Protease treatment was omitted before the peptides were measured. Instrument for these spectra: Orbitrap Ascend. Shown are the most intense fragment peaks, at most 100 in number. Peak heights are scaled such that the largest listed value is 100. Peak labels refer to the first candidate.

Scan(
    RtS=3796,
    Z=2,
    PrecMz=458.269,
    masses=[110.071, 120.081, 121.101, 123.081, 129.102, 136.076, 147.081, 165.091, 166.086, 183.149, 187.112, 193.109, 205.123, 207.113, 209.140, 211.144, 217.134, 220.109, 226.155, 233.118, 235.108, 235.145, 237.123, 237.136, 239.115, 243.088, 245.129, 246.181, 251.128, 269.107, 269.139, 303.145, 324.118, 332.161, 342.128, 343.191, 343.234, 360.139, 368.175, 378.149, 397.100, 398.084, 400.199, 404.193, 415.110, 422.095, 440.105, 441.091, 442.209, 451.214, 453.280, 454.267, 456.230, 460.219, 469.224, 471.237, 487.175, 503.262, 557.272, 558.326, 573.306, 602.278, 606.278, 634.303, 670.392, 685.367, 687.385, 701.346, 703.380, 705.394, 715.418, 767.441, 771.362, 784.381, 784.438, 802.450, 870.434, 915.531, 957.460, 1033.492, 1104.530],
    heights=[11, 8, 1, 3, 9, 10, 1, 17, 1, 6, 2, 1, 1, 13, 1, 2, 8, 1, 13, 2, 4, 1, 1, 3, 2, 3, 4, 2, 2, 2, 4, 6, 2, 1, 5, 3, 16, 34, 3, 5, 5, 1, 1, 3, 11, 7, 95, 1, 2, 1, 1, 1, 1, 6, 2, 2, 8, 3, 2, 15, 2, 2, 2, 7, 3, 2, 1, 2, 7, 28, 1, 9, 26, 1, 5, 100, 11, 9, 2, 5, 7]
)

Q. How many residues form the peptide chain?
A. Peptide length = 8 residues.

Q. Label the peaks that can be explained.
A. 120.081 = imm F, 183.149 = a2, 211.144 = b2, 246.181 = y2, 332.161 = PFS internal, 343.234 = y3, 453.280 = y4-18, 454.267 = y4-17, 460.219 = PFSQ internal, 557.272 = PFSQP internal, 558.326 = y5, 573.306 = b5, 685.367 = PFSQPK internal, 687.385 = y6-18, 705.394 = y6, 784.438 = y7-18, 802.450 = y7, 915.531 = precursor

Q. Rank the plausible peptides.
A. LPFSQPKV (very high)

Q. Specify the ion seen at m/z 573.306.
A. m/z 573.306 = b5; the first 5 residues (LPFSQ), charge 1+.

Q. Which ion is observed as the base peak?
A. m/z 802.450 is assigned as y7, that is, the last 7 residues (PFSQPKV), charge 1+.